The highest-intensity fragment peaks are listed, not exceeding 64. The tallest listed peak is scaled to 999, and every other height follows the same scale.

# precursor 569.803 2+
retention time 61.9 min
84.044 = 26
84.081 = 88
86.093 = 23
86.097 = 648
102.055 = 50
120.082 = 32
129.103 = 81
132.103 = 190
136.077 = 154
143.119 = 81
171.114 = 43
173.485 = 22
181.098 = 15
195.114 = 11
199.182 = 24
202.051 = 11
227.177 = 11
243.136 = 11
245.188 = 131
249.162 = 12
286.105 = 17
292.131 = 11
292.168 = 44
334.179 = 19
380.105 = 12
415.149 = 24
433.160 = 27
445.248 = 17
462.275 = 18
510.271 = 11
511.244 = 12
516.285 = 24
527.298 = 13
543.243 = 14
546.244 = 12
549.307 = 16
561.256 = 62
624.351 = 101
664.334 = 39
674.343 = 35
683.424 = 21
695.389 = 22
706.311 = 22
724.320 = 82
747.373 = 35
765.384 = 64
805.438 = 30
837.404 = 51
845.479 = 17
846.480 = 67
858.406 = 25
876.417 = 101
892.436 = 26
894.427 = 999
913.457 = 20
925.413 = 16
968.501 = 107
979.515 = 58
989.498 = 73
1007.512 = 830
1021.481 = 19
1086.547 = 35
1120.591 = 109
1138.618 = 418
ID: GLYKSDTELL (near certain, 99%)
Modified residues: none; Monoisotopic mass: 1137.5918 Da; Explained intensity: 72%; Protein's organism: Homo sapiens; Neutral mass: 1137.591 Da
Fragment assignments:
84.044 = 26 <Imm-E-H2O>
84.081 = 88 <Imm-K-NH3>
86.093 = 23 <?>
86.097 = 648 <Imm-L/I>
102.055 = 50 <Imm-E>
120.082 = 32 <?>
129.103 = 81 <?>
132.103 = 190 <y1>
136.077 = 154 <Imm-Y>
143.119 = 81 <a2>
171.114 = 43 <b2>
173.485 = 22 <?>
181.098 = 15 <?>
195.114 = 11 <?>
199.182 = 24 <?>
202.051 = 11 <?>
227.177 = 11 <y2-H2O>
243.136 = 11 <EL internal>
245.188 = 131 <y2>
249.162 = 12 <?>
286.105 = 17 <?>
292.131 = 11 <?>
292.168 = 44 <YK internal>
334.179 = 19 <b3>
380.105 = 12 <?>
415.149 = 24 <?>
433.160 = 27 <SDTE internal>
445.248 = 17 <b4-NH3>
462.275 = 18 <b4>
510.271 = 11 <?>
511.244 = 12 <?>
516.285 = 24 <?>
527.298 = 13 <?>
543.243 = 14 <?>
546.244 = 12 <?>
549.307 = 16 <b5>
561.256 = 62 <?>
624.351 = 101 <?>
664.334 = 39 <b6>
674.343 = 35 <?>
683.424 = 21 <?>
695.389 = 22 <?>
706.311 = 22 <?>
724.320 = 82 <?>
747.373 = 35 <b7-H2O>
765.384 = 64 <b7>
805.438 = 30 <y7>
837.404 = 51 <?>
845.479 = 17 <?>
846.480 = 67 <?>
858.406 = 25 <?>
876.417 = 101 <b8-H2O>
892.436 = 26 <?>
894.427 = 999 <b8>
913.457 = 20 <?>
925.413 = 16 <?>
968.501 = 107 <y8>
979.515 = 58 <a9>
989.498 = 73 <b9-H2O>
1007.512 = 830 <b9>
1021.481 = 19 <?>
1086.547 = 35 <?>
1120.591 = 109 <?>
1138.618 = 418 <?>

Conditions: Species sampled: Homo sapiens. The sample: run type: fraction series; strain: SK-N-MC expressing HLA-A*02:01; material: cells; health: Ewing sarcoma; treatment: untreated; extract: HLA class I peptides (bb7.2 immunoprecipitation); fraction: 2. Which protease was used? None; the peptides were measured undigested. Spectra were acquired on Orbitrap Fusion.